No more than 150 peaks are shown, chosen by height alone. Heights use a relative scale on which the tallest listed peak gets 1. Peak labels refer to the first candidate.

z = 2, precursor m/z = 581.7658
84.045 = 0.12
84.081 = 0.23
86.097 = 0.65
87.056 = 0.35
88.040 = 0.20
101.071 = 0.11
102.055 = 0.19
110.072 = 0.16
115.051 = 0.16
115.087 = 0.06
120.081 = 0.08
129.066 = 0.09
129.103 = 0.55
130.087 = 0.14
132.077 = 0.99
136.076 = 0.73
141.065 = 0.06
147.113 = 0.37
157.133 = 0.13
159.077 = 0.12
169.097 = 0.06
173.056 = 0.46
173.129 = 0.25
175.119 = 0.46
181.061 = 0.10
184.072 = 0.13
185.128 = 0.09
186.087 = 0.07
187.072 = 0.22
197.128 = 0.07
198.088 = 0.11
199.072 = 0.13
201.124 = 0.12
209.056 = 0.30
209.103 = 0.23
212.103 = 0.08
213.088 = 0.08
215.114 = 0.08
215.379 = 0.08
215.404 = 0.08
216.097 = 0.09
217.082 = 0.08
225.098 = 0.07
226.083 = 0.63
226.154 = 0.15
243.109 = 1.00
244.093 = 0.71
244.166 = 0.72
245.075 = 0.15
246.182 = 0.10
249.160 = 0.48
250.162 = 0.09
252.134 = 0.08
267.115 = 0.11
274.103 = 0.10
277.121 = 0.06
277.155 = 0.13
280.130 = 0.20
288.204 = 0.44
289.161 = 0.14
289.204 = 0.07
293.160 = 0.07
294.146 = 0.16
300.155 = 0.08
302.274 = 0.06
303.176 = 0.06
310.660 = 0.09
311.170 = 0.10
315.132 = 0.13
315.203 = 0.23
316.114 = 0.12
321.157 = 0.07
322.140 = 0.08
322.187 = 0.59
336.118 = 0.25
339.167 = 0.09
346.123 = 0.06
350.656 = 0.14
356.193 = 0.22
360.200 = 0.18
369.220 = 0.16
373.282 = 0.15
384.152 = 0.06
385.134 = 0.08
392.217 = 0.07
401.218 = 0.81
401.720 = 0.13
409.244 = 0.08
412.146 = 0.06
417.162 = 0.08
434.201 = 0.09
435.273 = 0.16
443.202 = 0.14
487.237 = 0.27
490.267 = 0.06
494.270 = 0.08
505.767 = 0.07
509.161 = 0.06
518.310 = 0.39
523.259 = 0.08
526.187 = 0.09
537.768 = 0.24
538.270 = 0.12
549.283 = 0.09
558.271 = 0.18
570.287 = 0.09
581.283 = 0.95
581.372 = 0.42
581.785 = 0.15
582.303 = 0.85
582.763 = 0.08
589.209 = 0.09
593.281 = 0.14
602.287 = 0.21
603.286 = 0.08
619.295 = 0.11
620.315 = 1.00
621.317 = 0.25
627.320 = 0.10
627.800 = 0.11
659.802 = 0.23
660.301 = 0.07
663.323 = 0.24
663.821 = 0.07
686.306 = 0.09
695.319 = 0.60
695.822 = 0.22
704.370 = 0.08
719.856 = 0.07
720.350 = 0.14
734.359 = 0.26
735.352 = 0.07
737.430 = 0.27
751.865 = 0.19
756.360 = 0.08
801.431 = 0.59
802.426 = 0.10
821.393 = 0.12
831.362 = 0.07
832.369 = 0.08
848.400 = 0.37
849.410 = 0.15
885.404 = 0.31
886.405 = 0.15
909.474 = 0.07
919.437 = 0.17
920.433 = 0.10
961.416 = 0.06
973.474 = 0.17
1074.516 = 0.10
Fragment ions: y_1 +R (175.119) | y_2 +N (289.161) | y_3 +A (360.200) | y_4 +Y (523.259) | y_5 +P (620.315) | y_5++ (310.660) | y_6 +N (734.359) | y_7 +N (848.400) | y_8 +A (919.437) | b_2 +DG (173.056) | b_3 +A (244.093) | b_4 +A (315.132) | b_3-H2O (226.083) | b_5-NH3 (412.146) | b_6-NH3 (526.187) | a_1 (88.040) | a_3 (216.097) | imm(N) (87.056) | imm(Y) (136.076) | y_5 isotope (621.317) | y_7 isotope (849.410) | y_8 isotope (920.433)
Likeliest peptide: DGAANNPYANR, very high, 99%
Molecular formula: C47H71N17O18; Error: +0.6 ppm; Explained intensity: 22%; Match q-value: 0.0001; Species: Ectocarpus siliculosus; Neutral mass: 1161.517 Da; Residues the ladder does not order: D1-G2

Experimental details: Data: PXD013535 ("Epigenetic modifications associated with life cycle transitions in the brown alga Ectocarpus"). The sample was sourced from Ectocarpus siliculosus. Sample details: strain: Ec32; material: histones from isolated nuclei; extract: acid-extracted histones, SDS-PAGE gel band, protease digest. Proteolytic enzyme: trypsin. MS/MS on Q Exactive HF-X, fragmentation by HCD.